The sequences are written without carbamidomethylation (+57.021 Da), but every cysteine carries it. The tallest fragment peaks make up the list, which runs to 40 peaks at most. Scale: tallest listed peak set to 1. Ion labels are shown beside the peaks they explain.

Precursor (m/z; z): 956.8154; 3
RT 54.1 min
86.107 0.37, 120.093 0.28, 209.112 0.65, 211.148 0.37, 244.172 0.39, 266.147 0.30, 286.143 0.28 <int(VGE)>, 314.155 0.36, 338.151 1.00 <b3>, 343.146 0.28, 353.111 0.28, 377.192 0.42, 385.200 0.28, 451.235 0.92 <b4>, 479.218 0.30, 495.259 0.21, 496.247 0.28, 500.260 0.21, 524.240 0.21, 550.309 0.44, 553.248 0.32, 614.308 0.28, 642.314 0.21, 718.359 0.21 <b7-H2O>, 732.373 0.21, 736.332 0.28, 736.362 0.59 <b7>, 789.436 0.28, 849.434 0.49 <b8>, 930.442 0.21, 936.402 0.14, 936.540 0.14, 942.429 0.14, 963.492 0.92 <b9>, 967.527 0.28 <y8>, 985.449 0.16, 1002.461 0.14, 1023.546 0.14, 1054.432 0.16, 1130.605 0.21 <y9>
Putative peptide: AHELVGEINPLSPSFFYVNFYLSPK (prob. 0.45) or AHEIVGEINPLSPSFFYVNFYLSPK (prob. 0.45)
Leucine and isoleucine cannot be told apart here.
Measured neutral mass: 2867.424 Da

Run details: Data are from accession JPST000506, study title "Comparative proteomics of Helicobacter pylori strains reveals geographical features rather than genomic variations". Digested with trypsin.